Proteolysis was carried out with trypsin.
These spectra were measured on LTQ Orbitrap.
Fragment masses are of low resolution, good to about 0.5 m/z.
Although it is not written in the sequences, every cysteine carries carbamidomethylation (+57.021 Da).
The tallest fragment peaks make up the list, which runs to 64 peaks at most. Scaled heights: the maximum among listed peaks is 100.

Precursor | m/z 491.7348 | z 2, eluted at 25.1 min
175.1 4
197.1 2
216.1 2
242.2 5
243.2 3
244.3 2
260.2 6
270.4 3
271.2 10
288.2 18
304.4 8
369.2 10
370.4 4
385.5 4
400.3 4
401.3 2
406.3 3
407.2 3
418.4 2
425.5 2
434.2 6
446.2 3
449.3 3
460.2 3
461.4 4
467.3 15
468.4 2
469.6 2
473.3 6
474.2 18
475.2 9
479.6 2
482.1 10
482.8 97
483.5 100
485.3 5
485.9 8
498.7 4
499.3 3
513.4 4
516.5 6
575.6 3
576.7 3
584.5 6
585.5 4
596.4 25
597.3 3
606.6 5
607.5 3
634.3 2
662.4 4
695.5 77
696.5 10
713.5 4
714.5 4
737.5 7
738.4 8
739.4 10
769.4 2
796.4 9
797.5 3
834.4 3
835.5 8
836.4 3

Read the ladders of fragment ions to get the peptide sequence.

For the precursor at m/z 491.7348 in charge state 2+, the neutral mass is 981.455 Da.

With water plus a proton (19.018) as the starting point, the y ladder from the C-terminus reads:
y2 304.4: +285.4 = a gap that could be E + R, or V + W
y3 467.3: +162.9 = Y
y4 596.4: +129.1 = E
y5 695.5: +99.1 = V
y6 796.4: +100.9 = T
Delta (MH+ - last y): 186.1 = W

So far the sequence reads WTVEY[285.4 Da], with masses in place of the unread parts.

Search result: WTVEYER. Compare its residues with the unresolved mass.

285.4 = ER (calculated 285.144)
The peptide's calculated mass is 981.456 Da.

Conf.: 0.99
Assignments: y(2) = 304.4, y(3) = 467.3, y(4) = 596.4, y(5) = 695.5, y(6) = 796.4, b(2) = 288.2, y(3)-H2O = 449.3, b(2)-NH3 = 271.2, b(3)-H2O = 369.2, a(2) = 260.2, precursor-H2O^2 = 482.8, y(3) 13C = 468.4, y(4) 13C = 597.3, y(5) 13C = 696.5, y(6) 13C = 797.5